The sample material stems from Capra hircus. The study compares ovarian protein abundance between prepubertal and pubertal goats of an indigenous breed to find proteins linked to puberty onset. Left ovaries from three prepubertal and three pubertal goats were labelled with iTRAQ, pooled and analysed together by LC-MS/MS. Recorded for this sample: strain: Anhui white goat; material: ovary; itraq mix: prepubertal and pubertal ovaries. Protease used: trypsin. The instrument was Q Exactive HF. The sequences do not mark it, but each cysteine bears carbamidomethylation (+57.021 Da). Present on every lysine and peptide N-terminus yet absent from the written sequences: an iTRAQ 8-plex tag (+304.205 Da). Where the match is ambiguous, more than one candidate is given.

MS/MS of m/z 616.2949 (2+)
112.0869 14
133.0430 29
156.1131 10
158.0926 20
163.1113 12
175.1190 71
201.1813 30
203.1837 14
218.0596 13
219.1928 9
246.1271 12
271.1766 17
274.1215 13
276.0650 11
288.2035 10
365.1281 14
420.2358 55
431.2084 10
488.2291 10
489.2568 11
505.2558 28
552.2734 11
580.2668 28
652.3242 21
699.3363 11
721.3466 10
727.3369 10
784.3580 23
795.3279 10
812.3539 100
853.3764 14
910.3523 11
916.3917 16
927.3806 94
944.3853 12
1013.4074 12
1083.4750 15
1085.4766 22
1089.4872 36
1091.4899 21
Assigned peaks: 175.1190 (y1), 288.2035 (y2), 505.2558 (y4), 652.3242 (y5), 812.3539 (y6), 420.2358 (b1), 580.2668 (b2), 727.3369 (b3), 784.3580 (b4), 944.3853 (b5), 158.0926 (y1-NH3), 271.1766 (y2-NH3), 431.2084 (y3-NH3), 488.2291 (y4-NH3), 795.3279 (y6-NH3), 552.2734 (a2), 699.3363 (a3), 916.3917 (a5), 218.0596 (int. GC), 246.1271 (int. CL-CO), 274.1215 (int. CL), 365.1281 (int. CFG), 112.0869 (imm. R-NH3), 133.0430 (imm. C(cam))
Proposed peptide: DCFGCLR (99%)
Calculated monoisotopic mass: 1230.5792 Da; Intensity explained: 63%; Bonds covered: 6 of 6; Measured neutral mass: 1230.575 Da; Residues the ladder does not order: none